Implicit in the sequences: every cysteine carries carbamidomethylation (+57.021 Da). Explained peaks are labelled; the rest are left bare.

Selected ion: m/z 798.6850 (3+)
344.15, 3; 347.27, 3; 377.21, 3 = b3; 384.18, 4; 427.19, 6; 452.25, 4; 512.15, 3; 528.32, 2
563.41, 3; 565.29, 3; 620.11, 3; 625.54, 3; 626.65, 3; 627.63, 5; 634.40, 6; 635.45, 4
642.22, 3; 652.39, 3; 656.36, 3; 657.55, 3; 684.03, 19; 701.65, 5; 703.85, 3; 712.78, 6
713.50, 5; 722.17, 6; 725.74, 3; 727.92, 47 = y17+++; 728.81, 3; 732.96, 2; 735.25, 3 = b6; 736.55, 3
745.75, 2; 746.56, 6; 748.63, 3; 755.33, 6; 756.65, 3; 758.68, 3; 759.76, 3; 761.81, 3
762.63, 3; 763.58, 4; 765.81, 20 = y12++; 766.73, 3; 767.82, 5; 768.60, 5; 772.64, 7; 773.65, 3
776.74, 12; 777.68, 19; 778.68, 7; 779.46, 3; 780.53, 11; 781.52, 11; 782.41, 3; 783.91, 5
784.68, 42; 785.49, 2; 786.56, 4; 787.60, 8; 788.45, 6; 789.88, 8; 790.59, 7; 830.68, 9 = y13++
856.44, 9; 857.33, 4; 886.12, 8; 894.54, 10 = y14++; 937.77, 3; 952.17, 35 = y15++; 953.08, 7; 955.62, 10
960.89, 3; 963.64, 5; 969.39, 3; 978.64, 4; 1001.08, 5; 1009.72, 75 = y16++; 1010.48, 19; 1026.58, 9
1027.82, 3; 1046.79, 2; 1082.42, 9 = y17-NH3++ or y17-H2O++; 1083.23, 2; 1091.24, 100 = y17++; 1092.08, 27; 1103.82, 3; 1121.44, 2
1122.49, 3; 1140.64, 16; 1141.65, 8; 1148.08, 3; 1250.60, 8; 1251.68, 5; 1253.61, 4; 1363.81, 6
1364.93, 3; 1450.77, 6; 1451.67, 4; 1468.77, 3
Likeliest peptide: (carb)-GIYDDQEEYFHDMAQAYKK
Estimated probability: 80%
Other contenders: anything else (20%)
Measured neutral mass: 2393.033 Da

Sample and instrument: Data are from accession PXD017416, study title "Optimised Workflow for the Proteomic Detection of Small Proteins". Sample species: Bacillus subtilis subsp. subtilis str. 168. Conditions of this sample: strain: 168 trp+; material: cells; extract: Lys-C digest; method: LTQ Orbitrap Elite, CID. Dissociation method: CID. Fragments were measured at unit resolution, so match them within 0.5 m/z.